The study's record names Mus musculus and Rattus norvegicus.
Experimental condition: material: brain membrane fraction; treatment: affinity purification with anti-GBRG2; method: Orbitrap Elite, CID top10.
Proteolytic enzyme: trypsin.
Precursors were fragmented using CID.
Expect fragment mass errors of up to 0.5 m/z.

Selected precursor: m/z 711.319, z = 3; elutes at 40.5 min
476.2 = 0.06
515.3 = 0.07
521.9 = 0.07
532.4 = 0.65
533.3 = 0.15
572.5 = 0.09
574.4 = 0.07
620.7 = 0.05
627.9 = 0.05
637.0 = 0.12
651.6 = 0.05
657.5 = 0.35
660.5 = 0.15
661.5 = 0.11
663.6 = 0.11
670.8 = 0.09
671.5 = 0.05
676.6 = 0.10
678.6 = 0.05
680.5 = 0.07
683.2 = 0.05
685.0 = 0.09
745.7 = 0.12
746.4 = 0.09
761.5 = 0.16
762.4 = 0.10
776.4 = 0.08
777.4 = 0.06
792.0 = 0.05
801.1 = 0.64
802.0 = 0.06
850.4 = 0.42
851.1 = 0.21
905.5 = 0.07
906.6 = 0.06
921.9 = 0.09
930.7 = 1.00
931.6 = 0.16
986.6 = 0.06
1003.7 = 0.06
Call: SGQC[Carbamidomethyl]VQAFE[Dehydrated]THESDVNSVR
Confidence in the match: 50%
Runners-up: SGQC[Carbamidomethyl]VQAFET[Dehydrated]HESDVNSVR 30%; other 20%
The fragments leave the site open.
Neutral mass: 2130.935 Da
Ions assigned under the best match: y5 at 574.4, y7 at 776.4, y8 at 905.5, y9 2+ at 521.9, y10 2+ at 572.5, y11 2+ at 627.9, y14 2+ at 801.1, y15 2+ at 850.4, y16 2+ at 930.7, y17 3+ at 663.6, b5 at 532.4, b6 at 660.5, y6-H2O at 671.5, b5-NH3 at 515.3, b5 iso1 at 533.3